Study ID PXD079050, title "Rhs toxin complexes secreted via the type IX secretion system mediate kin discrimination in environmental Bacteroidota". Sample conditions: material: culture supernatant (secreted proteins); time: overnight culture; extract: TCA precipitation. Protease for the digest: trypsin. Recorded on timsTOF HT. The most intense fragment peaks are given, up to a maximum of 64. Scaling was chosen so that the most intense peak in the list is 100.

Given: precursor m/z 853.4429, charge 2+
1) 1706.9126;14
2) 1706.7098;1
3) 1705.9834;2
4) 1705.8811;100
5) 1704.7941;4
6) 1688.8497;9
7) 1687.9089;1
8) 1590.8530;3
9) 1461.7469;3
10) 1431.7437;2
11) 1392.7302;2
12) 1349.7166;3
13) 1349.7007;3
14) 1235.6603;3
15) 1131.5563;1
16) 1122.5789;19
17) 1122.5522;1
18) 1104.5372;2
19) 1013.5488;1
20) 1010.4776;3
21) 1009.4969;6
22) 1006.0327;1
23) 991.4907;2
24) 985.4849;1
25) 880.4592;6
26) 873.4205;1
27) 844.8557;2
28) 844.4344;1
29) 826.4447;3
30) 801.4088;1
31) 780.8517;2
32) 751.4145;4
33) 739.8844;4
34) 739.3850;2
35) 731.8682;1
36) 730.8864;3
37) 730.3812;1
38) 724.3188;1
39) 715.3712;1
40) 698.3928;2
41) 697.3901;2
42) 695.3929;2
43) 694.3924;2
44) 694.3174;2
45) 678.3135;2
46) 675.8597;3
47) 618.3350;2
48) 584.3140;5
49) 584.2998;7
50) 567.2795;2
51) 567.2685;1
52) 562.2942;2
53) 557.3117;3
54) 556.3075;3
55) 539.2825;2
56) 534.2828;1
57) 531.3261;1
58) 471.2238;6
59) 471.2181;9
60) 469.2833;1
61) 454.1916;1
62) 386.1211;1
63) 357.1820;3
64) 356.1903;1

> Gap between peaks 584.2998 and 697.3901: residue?
A difference of 113.0903 is observed; it matches leucine or isoleucine (L/I), residue mass 113.0841.

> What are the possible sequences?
{"DLQNILEEGYEVKR": "99%"}

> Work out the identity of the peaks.
357.18: b3, 454.19: b4-NH3, 471.22: b4, 531.33: y4, 556.31: a5, 567.28: b5-NH3, 584.30: b5, 618.34: y10^2, 694.39: y5, 697.39: b6, 730.38: y12-H2O^2, 730.89: y12-NH3^2, 739.39: y12^2, 751.41: y6, 826.44: b7, 844.43: parent-H2O^2, 880.46: y7, 991.49: y8-H2O, 1009.50: y8, 1122.58: y9, 1235.66: y10, 1349.70: y11, 1590.85: y13, 1705.88: parent